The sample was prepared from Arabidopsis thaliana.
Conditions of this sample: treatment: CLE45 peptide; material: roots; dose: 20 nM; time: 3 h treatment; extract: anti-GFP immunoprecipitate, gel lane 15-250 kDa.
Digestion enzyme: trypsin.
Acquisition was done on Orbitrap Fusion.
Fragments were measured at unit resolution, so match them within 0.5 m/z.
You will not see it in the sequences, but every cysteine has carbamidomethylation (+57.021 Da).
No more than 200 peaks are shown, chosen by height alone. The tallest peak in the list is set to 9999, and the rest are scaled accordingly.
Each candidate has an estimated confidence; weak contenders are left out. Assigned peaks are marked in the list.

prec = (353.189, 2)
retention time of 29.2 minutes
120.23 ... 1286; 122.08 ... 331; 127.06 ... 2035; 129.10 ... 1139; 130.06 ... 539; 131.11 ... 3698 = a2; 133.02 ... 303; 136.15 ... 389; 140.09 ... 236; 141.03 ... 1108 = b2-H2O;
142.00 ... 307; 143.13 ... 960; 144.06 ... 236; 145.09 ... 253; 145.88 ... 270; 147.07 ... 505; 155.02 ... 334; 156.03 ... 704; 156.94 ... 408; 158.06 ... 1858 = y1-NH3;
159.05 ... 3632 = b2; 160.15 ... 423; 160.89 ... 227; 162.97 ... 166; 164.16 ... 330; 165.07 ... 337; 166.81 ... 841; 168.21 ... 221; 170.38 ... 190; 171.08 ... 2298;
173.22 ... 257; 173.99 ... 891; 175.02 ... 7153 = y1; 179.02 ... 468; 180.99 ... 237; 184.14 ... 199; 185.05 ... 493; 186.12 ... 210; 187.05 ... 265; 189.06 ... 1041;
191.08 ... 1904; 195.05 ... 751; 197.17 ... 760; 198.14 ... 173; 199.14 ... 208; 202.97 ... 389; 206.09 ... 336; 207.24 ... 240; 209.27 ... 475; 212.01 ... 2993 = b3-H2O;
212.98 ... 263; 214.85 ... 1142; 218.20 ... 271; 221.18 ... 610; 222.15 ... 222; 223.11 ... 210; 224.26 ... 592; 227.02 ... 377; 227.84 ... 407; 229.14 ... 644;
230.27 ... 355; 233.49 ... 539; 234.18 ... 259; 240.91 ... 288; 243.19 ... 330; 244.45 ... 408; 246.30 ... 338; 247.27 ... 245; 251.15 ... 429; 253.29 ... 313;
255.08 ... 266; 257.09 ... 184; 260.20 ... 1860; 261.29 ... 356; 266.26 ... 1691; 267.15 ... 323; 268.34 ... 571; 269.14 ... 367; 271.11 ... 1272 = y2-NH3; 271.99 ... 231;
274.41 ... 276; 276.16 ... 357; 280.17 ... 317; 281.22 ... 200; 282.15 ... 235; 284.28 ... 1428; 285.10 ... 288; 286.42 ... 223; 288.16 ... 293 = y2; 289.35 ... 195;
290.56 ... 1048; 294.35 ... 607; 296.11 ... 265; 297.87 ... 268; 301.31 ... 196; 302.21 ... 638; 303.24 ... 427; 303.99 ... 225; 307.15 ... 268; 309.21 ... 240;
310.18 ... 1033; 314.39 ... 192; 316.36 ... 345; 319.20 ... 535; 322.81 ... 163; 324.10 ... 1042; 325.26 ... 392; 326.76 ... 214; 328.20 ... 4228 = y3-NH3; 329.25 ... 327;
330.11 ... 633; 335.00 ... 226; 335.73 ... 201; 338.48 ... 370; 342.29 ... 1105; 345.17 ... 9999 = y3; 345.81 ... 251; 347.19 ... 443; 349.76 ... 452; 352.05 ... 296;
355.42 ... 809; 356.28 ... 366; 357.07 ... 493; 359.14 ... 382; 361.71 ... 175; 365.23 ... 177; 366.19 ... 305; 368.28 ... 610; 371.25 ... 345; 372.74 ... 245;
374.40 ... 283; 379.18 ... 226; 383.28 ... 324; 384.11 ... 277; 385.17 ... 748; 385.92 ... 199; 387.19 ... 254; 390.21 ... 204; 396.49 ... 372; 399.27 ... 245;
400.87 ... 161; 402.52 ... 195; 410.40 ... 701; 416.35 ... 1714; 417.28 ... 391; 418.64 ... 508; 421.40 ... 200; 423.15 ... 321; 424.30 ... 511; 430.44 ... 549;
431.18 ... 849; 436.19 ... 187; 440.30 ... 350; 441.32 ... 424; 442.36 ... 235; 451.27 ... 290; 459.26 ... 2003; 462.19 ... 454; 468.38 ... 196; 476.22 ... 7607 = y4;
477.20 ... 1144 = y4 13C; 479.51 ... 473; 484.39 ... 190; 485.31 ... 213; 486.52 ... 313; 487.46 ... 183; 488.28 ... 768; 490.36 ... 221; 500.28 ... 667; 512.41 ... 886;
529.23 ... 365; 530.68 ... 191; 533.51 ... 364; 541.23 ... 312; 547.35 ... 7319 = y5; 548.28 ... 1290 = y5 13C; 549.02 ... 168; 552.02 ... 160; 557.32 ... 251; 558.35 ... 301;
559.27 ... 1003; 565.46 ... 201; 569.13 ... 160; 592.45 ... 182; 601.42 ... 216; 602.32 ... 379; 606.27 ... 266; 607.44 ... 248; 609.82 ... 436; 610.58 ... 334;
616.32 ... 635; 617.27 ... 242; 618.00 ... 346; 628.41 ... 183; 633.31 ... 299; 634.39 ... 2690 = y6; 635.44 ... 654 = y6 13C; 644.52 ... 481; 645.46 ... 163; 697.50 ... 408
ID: ASAMGLR - almost certain, 99%
Monoisotopic mass: 704.3639 Da | Matched intensity: 40% | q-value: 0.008 | Observed mass: 704.363 Da | Stretches of unproven order: none